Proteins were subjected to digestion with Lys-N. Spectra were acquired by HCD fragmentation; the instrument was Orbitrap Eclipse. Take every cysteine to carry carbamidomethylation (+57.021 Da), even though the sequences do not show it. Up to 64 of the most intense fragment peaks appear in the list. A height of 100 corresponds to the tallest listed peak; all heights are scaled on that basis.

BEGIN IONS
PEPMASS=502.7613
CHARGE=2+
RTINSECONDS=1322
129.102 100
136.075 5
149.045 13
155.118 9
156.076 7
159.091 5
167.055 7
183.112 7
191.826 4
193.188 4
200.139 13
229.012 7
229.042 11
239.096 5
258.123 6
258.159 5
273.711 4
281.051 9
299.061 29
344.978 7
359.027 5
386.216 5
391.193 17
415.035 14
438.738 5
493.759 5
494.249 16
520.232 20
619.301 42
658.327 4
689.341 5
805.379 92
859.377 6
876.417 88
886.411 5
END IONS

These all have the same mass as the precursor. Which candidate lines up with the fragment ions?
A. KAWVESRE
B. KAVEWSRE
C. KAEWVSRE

A fits best.

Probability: 0.99
Annotated peaks:
| m/z | ion |
|---|---|
| 805.379 | y6 |
| 876.417 | y7 |
| 619.301 | y5 |
| 520.232 | y4 |
| 391.193 | y3 |
| 494.249 | precursor-17(2+) |
| 200.139 | b2 |
| 183.112 | b2-17 |
| 258.123 | internal AW |
| 159.091 | imm W |
| 493.759 | precursor-18(2+) |
| 386.216 | b3 |